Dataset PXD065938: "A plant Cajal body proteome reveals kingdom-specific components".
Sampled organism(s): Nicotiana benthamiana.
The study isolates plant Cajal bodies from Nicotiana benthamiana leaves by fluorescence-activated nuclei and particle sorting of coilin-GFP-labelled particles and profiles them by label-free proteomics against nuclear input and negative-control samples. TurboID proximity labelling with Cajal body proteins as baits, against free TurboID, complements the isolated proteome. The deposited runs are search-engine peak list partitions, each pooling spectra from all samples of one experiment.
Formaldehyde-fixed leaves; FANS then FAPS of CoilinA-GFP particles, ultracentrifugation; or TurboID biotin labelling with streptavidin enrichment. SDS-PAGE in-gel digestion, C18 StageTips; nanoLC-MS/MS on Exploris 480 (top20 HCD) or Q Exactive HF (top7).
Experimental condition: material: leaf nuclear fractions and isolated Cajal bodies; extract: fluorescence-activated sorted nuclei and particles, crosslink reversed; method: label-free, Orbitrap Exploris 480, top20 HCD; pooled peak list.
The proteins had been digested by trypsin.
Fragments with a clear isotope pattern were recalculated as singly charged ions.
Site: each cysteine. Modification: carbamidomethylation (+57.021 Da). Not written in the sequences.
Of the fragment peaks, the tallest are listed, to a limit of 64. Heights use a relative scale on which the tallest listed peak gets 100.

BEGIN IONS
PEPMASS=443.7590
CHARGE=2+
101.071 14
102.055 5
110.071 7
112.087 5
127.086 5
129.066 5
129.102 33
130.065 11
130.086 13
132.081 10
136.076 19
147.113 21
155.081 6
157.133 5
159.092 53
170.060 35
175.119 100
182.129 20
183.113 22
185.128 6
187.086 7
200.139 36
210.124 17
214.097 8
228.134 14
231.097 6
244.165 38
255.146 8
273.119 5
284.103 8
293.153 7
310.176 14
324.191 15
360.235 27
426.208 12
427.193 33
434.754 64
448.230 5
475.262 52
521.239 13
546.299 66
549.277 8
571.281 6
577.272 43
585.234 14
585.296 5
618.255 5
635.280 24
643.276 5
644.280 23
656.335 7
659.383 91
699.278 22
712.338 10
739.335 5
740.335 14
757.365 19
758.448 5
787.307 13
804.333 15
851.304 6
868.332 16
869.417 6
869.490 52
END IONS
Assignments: a1 = 101.071, imm R-NH3 = 112.087, y1 = 175.119, a2 = 200.139, b2-H2O = 210.124, b2 = 228.134, b3-NH3 = 324.191, y3 = 360.235, p-H2O++ = 434.754, y4 = 475.262, y5 = 546.299, y6 = 659.383, y7 = 758.448
Peptide candidates:
  QVLAN[+0.9840]GKR | 0.99
Modified residues: deamidation on N5
Molecular formula: C37H67N13O12
Share of listed intensity explained: 40%
Backbone bonds with an ion: 6 of 7
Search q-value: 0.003